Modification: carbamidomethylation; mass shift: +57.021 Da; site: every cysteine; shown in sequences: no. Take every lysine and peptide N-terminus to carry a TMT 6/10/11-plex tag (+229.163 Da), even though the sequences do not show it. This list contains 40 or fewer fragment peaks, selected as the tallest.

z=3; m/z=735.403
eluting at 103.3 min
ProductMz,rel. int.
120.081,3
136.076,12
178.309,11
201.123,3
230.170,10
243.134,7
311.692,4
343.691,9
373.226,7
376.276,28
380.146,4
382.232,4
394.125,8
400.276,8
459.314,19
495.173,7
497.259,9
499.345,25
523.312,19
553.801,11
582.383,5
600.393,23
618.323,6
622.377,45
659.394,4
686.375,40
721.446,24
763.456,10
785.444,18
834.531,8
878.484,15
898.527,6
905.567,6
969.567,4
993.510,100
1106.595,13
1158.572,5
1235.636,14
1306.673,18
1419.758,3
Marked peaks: imm Y (136.08) | VT internal (201.12) | intact tag (230.17) | LE internal (243.13) | y3-64^2+ (311.69) | y3^2+ (343.69) | y1 (376.28) | TYD internal (380.15) | YDD internal (394.13) | b2 (400.28) | y2-64 (459.31) | TYDD internal (495.17) | b3 (499.35) | y2 (523.31) | b4-18 (582.38) | b4 (600.39) | y3-64 (622.38) | y3 (686.38) | y4-64 (721.45) | b5 (763.46) | y4 (785.44) | y5-64 (834.53) | b6 (878.48) | y5 (898.53) | y6-64 (905.57) | y6 (969.57) | b7 (993.51) | b8 (1106.60) | b9 (1235.64) | b10 (1306.67) | b11 (1419.76)
Best match: GIVTYDDLEALVYM[Oxidation]K
Certainty: 99%
Mods: oxidation on M14
Backbone bonds with an ion: 13 of 14
Neutral mass: 2203.187 Da

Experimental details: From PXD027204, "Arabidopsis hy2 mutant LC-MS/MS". The sample was taken from Arabidopsis thaliana. Proteins were cut into peptides with trypsin. Note that the data were acquired on Orbitrap Fusion Lumos with HCD fragmentation.